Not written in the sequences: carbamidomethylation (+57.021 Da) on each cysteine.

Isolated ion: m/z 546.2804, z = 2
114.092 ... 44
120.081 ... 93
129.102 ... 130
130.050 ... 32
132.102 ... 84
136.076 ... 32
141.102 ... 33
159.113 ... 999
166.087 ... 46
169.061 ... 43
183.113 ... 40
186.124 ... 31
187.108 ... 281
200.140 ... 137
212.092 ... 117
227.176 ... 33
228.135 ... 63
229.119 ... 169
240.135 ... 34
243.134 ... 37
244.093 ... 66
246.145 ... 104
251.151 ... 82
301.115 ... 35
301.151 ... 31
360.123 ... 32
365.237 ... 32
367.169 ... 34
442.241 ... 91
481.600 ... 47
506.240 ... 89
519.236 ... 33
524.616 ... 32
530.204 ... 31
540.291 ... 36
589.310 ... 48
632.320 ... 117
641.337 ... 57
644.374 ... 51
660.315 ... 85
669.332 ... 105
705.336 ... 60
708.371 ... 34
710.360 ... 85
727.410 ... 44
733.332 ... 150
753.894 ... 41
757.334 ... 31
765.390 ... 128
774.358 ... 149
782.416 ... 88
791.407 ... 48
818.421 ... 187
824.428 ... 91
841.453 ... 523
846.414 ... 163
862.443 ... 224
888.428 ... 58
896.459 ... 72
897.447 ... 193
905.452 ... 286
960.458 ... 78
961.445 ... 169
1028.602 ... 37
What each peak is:
- y1-H2O, 114.092
- y1, 132.102
- a2, 159.113
- b2, 187.108
- y2-H2O, 228.135
- y2-NH3, 229.119
- y2, 246.145
- b3, 301.151
- b6(2+), 367.169
- b5-CH4SO, 540.291
- y5, 644.374
- b6-CH4SO, 669.332
- a6, 705.336
- y6-CH4SO, 727.410
- b6, 733.332
- b7-CH4SO, 782.416
- y6, 791.407
- a7, 818.421
- y7-CH4SO, 841.453
- b7, 846.414
- y7-NH3, 888.428
- b8-CH4SO, 896.459
- y7, 905.452
- b8, 960.458
Sequence: SVNM(+15.99)REINL (near certain)
Modified residues: oxidation on M4
Molecular formula: C44H78N14O16S
Theoretical neutral mass: 1090.5441 Da
Precursor mass error: +2.0 ppm
Share of listed intensity explained: 56%
Cleavages seen: 6 of 8
Measured neutral mass: 1090.546 Da
Cleavage: one end was not made by the enzyme
Residues the ladder does not order: S1-V2, R5-E6

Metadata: Sample organism: Caenorhabditis elegans. Sample details: strain: syp-4::ha(ie29); gfp::cosa-1(meIs8); genotype: HA-tagged SYP-4, GFP-tagged COSA-1; material: meiotic nuclei from germline; time: young adult (48 hours after L1); medium: peptone-enriched nematode growth medium with E. coli OP50; treatment: bait: anti-HA antibody (SYP-4::HA); extract: anti-HA immunoprecipitation, in-gel digestion. Proteins were cut into peptides with chymotrypsin.